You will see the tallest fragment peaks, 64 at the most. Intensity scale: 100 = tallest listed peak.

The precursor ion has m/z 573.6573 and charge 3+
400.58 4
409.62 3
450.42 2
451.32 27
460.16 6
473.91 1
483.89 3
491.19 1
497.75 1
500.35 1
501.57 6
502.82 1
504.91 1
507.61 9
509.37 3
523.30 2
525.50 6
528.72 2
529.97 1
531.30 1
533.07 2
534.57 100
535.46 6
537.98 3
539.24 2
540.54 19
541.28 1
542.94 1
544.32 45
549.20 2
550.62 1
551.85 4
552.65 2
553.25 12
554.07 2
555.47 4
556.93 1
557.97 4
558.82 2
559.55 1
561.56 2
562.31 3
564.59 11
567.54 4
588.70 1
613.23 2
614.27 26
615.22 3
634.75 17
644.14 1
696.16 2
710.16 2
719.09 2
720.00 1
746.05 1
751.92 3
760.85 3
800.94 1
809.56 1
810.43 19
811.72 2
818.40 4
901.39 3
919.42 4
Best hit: (tmtpro)-DDAIVTWYK(tmtpro)
Reliability: 0.99
PTMs: a TMTpro tag on the N-terminus and a TMTpro tag on K9
Chemical formula: C68[13C]14H125N13[15N]4O22
Share of listed intensity explained: 35%
Backbone bonds with an ion: 4 of 8
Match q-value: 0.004
From protein: Titin (TTN, Q8WZ42)
Residues: 9787-9795
Measured neutral mass: 1717.950 Da
Cleavage: one end was not made by the enzyme
Ions assigned:
400.58 4 ?
409.62 3 b5++
450.42 2 ?
451.32 27 y1 or y4++
460.16 6 b6++
473.91 1 ?
483.89 3 ?
491.19 1 ?
497.75 1 ?
500.35 1 ?
501.57 6 ?
502.82 1 ?
504.91 1 ?
507.61 9 ?
509.37 3 ?
523.30 2 ?
525.50 6 ?
528.72 2 ?
529.97 1 ?
531.30 1 ?
533.07 2 ?
534.57 100 ?
535.46 6 ?
537.98 3 ?
539.24 2 ?
540.54 19 ?
541.28 1 ?
542.94 1 ?
544.32 45 b7-H2O++
549.20 2 ?
550.62 1 ?
551.85 4 ?
552.65 2 ?
553.25 12 b7++
554.07 2 ?
555.47 4 ?
556.93 1 ?
557.97 4 ?
558.82 2 ?
559.55 1 ?
561.56 2 ?
562.31 3 ?
564.59 11 ?
567.54 4 ?
588.70 1 ?
613.23 2 ?
614.27 26 y2
615.22 3 y2 isotope
634.75 17 b8++
644.14 1 ?
696.16 2 ?
710.16 2 ?
719.09 2 ?
720.00 1 ?
746.05 1 ?
751.92 3 ?
760.85 3 ?
800.94 1 ?
809.56 1 ?
810.43 19 ?
811.72 2 ?
818.40 4 b5
901.39 3 ?
919.42 4 b6

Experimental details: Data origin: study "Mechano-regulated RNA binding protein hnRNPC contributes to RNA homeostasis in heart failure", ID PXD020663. The sample was taken from Homo sapiens. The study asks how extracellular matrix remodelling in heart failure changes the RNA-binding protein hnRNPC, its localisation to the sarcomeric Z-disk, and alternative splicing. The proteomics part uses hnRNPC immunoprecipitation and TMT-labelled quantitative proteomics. Protease for the digest: trypsin. The peptide ions were fragmented by CID; the mass spectrometer was Orbitrap Fusion Lumos. Fragment m/z values are accurate only to about 0.5.